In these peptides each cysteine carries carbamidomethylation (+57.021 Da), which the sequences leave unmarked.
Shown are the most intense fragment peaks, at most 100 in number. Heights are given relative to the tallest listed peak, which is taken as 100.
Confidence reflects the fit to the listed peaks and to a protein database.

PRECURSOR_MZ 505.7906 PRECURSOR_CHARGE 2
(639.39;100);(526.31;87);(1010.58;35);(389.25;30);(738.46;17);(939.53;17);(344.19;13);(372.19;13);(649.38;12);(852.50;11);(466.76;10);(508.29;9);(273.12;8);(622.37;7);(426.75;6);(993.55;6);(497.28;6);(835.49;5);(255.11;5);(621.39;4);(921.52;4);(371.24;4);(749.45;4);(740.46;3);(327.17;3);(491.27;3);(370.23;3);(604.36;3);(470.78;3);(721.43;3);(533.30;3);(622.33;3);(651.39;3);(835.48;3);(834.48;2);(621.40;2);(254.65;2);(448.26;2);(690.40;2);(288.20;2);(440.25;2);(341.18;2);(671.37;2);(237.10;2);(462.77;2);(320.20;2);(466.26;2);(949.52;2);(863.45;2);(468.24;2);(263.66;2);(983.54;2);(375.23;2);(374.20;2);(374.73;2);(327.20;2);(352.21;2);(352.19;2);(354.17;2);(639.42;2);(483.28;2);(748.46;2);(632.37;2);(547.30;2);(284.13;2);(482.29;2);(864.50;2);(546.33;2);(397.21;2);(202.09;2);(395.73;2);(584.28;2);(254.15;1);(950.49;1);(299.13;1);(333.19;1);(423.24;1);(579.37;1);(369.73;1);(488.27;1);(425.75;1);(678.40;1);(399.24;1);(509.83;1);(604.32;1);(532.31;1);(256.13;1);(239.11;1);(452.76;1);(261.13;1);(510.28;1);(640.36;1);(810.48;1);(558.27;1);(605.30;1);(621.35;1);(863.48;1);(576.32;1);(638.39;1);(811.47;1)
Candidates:
1. ASNVLHTLR [near certain]
Modifications: none | Theoretical neutral mass: 1009.5669 Da | Precursor error: -0.2 ppm | Explained intensity: 71% | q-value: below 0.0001 | From protein: Aminopeptidase N (CCNA_02281, A0A0H3C9F4) | Taxon: Caulobacter vibrioides | Observed mass: 1009.567 Da
Peak labels:
639.39: y5
526.31: y4
1010.58: precursor
389.25: y3
738.46: y6
939.53: y8
344.19: a4
372.19: b4
852.50: y7
273.12: b3
622.37: y5-NH3
426.75: y7^2
255.11: b3-H2O
621.39: y5-H2O
921.52: y8-H2O
371.24: y3-H2O
721.43: y6-NH3
622.33: b6
835.48: y7-NH3
834.48: y7-H2O
254.65: y4-H2O^2
288.20: y2
320.20: y5^2
468.24: b5-NH3
263.66: y4^2
327.20: internal NVL
352.19: internal LHT
354.17: b4-H2O
369.73: y6^2
604.32: b6-H2O
239.11: internal HT
605.30: b6-NH3

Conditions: The analysed material came from Caulobacter vibrioides NA1000. Recorded for this sample: strain: NA1000; material: whole cells. enzyme=trypsin. The instrument used was timsTOF Pro.